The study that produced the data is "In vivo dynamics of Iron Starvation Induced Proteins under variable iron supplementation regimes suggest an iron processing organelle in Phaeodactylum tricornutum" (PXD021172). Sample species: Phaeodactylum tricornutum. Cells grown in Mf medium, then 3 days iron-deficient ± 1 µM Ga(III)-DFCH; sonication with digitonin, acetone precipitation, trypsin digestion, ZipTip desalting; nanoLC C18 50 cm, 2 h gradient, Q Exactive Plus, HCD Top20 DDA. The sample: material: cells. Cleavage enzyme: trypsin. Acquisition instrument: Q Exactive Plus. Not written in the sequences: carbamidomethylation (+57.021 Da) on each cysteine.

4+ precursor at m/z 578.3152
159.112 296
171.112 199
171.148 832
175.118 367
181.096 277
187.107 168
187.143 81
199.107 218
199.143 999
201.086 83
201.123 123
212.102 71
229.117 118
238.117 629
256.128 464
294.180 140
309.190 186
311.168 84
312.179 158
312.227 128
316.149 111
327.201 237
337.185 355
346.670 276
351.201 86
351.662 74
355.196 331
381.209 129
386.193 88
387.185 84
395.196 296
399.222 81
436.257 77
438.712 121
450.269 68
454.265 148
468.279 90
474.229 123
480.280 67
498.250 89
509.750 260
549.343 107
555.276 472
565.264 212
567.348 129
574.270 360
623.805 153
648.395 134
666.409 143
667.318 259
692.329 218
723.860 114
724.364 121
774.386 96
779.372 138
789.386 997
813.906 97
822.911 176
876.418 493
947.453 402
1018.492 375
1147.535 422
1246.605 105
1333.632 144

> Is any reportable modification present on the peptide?
None.

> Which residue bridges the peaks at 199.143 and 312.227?
It works out to 113.084, which fits leucine or isoleucine (L/I) (residue mass 113.084).

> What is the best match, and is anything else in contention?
{"VVLPGTVPTLSVEAASPHGWHR": "99%"}

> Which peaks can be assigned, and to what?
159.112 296 int(SV-CO)
171.112 199 int(PT-CO)
171.148 832 a2
175.118 367 y1
181.096 277 int(PT-H2O)
187.107 168 int(SV)
187.143 81 ?
199.107 218 int(PT)
199.143 999 b2
201.086 83 int(EA)
201.123 123 int(TV)
212.102 71 ?
229.117 118 int(VE)
238.117 629 int(PGT-H2O)
256.128 464 int(PGT)
294.180 140 ?
309.190 186 ?
311.168 84 ?
312.179 158 y2
312.227 128 b3
316.149 111 int(SVE)
327.201 237 ?
337.185 355 ?
346.670 276 y5++
351.201 86 ?
351.662 74 ?
355.196 331 int(PGTV)
381.209 129 ?
386.193 88 ?
387.185 84 int(SVEA)
395.196 296 y6++
399.222 81 int(TVPT)
436.257 77 ?
438.712 121 y7++
450.269 68 ?
454.265 148 ?
468.279 90 ?
474.229 123 y8++
480.280 67 ?
498.250 89 y3
509.750 260 y9++
549.343 107 ?
555.276 472 y4
565.264 212 y10-H2O++
567.348 129 b6
574.270 360 y10++
623.805 153 y11++
648.395 134 ?
666.409 143 b7
667.318 259 y12++
692.329 218 y5
723.860 114 y13++
724.364 121 y13++ iso1
774.386 96 y14++
779.372 138 ?
789.386 997 y6
813.906 97 y15-H2O++
822.911 176 y15++
876.418 493 y7
947.453 402 y8
1018.492 375 y9
1147.535 422 y10
1246.605 105 y11
1333.632 144 y12

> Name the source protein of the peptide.
transketolase (PHATRDRAFT_29260, B7G5R3), residues 598 to 619.

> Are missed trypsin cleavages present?
No missed sites.